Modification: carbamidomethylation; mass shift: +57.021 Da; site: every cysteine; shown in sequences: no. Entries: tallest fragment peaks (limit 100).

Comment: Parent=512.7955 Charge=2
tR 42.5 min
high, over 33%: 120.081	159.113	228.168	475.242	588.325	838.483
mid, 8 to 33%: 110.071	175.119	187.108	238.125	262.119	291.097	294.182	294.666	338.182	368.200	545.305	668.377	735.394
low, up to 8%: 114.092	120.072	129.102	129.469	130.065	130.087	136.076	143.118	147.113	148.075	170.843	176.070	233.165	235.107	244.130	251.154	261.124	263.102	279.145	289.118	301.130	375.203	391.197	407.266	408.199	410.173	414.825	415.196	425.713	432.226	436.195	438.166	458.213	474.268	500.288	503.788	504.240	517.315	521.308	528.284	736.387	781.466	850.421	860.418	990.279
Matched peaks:
120.081,imm(F)
129.102,y1-H2O
130.087,y1-NH3
147.113,y1
159.113,a2
187.108,b2
244.130,b3
262.119,int. FN
294.182,y2
375.203,int. IFN
407.266,y3
432.226,int. GIFN
503.788,precursor-H2O++
521.308,y4
668.377,y5
781.466,y6
838.483,y7
Plausible peptides:
  SVGIFNIFK 0.99
PTMs: none; Calculated mass: 1023.5753 Da; Taxon: Equus caballus; Precursor neutral mass: 1023.576 Da; Order taken from the database: S1-V2

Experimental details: The sample derives from Equus caballus. Paired proteomic comparison of seminal plasma and spermatozoa fractions obtained from the same ejaculates of adult stallions. The aim is to compare abundance-based functional specialization between the two semen compartments. Sample details: material: spermatozoa (semen pellet). Enzyme used for proteolysis: trypsin. Instrument = Q Exactive HF; fragmentation = HCD.